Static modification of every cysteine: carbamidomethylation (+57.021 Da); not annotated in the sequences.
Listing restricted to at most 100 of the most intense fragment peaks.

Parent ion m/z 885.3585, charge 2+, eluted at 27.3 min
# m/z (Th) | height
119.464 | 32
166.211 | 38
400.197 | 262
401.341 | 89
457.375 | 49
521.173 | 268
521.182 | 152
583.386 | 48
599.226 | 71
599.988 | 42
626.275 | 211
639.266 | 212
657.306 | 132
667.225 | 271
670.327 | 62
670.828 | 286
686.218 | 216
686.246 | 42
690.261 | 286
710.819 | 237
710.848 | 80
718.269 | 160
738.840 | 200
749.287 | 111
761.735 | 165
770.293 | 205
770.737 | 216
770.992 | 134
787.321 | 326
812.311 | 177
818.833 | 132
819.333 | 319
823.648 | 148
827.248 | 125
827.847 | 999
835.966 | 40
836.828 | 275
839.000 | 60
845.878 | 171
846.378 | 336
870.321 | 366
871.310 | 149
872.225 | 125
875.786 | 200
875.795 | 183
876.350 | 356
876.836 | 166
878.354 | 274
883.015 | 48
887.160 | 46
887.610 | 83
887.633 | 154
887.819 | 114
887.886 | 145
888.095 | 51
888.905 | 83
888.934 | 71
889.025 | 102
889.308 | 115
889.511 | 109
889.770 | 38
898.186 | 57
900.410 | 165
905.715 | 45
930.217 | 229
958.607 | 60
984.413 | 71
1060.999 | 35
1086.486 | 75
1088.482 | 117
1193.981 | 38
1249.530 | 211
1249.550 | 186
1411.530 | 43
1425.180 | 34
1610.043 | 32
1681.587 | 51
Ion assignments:
827.847	y12^2+
870.321	y6
876.350	p-H2O^2+
787.321	b6
819.333	y12-NH3^2+
667.225	y4-NH3
400.197	b3
1249.530	b10
770.293	b6-NH3
812.311	b12^2+
876.836	p-NH3^2+
900.410	b7
521.182	y3
818.833	y12-H2O^2+
1086.486	b9
Best candidate: DQREEELGEYY(ph)MK
Confidence: very strong
Share of listed intensity explained: 35%; Cleavages seen: 7 of 12; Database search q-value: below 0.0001; Protein match: Transcription elongation factor SPT5 (SUPT5H, O00267); Order not shown by the fragments: Q2-R3, G8-E9, Y11-M12

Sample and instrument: Sample species: Homo sapiens. The proteins were cleaved with trypsin.